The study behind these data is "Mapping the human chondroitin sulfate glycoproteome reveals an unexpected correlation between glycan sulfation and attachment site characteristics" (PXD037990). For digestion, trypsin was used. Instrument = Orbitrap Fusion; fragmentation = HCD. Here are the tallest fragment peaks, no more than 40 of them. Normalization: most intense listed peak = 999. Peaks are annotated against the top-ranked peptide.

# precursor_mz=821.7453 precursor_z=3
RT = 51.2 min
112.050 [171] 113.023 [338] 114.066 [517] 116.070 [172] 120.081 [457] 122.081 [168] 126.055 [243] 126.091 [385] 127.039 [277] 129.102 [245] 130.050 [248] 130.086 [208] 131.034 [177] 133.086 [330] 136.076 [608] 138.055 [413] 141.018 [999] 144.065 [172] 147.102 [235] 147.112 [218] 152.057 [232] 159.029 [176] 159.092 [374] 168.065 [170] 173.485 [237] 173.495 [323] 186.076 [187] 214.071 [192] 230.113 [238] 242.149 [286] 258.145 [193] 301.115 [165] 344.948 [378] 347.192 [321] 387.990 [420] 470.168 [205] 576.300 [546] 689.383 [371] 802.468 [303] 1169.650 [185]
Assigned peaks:
147.112  y1+ +K
347.192  y3+ +AE
576.300  y5+ +TQ
689.383  y6+ +I
802.468  y7+ +L
242.149  b2+ +LQ
129.102  y1-H2O+
130.086  y1-NH3+
258.145  y2-H2O+
301.115  QGD internal
136.076  imm(Y)
159.092  imm(W)
Peptide: LQQGDWLIDSNGNGYLITQAEK - 90%
Modifications: none | Elemental formula: C108H167N29O37 | Calculated mass: 2462.2078 Da | Precursor error: +2.6 ppm | Matched intensity: 32% | Measured neutral mass: 2462.214 Da | Termini: one end was not made by the enzyme | Order taken from the database: L1-Q2, Q3-Y15, T18-Q19, A20-E21